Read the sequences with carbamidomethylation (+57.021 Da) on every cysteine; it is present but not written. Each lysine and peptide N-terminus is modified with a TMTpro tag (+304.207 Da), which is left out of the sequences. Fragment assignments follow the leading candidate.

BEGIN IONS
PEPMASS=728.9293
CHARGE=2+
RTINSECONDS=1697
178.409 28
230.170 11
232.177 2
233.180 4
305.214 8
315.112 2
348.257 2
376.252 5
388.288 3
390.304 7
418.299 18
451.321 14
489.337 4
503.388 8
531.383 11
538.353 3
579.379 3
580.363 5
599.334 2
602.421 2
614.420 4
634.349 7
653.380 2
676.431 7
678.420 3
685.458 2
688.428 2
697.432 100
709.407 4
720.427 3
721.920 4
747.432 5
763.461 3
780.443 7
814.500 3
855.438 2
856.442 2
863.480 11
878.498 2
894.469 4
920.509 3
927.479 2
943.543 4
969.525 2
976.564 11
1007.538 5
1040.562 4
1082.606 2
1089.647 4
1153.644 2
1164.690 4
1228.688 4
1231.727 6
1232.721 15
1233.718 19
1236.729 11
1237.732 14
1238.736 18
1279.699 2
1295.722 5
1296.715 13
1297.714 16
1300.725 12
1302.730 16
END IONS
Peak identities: 451.321 is y1 +K; 538.353 is y2 +S; 653.380 is y3 +D; 855.438 is y5 +SD; 376.252 is b1 +A; 489.337 is b2 +L; 602.421 is b3 +L; 348.257 is a1; 305.214 is intact tag
Plausible peptides: {"ALLSDDSK": "70%", "other": "30%"}
Measured neutral mass: 1455.844 Da

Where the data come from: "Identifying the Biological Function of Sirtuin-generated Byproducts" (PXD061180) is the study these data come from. The biological material was derived from Homo sapiens. Experimental condition: strain: HCT116; material: cell lysate; extract: soluble fraction after 48-58 °C heat gradient; multiplexed treatments: water control, O-acetyl-ADP-ribose, ADP-ribose, nicotinamide, NAD, AMP (1 mM each). Cleavage enzyme: trypsin. Spectra were acquired by HCD fragmentation; the instrument was Orbitrap Fusion Lumos.